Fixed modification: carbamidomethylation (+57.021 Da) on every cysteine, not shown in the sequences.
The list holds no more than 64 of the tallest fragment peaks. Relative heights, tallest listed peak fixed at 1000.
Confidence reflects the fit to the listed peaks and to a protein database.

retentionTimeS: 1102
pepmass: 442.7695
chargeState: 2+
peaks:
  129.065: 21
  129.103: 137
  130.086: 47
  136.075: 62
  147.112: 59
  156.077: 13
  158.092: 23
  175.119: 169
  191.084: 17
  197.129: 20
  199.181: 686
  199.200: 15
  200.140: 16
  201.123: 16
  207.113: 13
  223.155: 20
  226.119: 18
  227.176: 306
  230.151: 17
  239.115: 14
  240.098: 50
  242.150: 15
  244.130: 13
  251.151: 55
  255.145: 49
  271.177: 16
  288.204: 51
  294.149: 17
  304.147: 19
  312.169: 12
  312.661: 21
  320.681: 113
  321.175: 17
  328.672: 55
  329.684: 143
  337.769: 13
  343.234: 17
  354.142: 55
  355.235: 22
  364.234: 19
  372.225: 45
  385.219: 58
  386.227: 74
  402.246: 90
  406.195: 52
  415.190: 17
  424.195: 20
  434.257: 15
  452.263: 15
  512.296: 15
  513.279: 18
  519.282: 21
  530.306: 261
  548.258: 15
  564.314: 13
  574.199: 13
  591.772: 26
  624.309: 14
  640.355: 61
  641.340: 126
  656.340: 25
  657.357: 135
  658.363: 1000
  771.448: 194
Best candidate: IIQQNLR (99%)
Mods: none | Calculated mass: 883.5240 Da | Explained intensity: 69% | Backbone bonds with an ion: 6 of 6 | Species: Dictyostelium discoideum | Observed mass: 883.524 Da
Fragment annotation: 175.12 y1 | 288.20 y2 | 402.25 y3 | 530.31 y4 | 658.36 y5 | 329.68 y5(2+) | 771.45 y6 | 386.23 y6(2+) | 227.18 b2 | 355.24 b3 | 158.09 y1-17 | 271.18 y2-17 | 385.22 y3-17 | 512.30 y4-18 | 513.28 y4-17 | 641.34 y5-17 | 321.18 y5-17(2+) | 199.18 a2 | 434.26 parent-17(2+) | 242.15 internal IQ

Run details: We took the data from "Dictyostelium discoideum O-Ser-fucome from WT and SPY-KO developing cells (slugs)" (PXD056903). This sample is of Dictyostelium discoideum origin. Conditions of this sample: strain: AX3; genotype: wild type; treatment: immunoprecipitation with anti-O-Ser-fucose antibody; extract: anti-FOS immunoprecipitate. The digesting enzyme was trypsin. Acquired on Q Exactive Plus with HCD.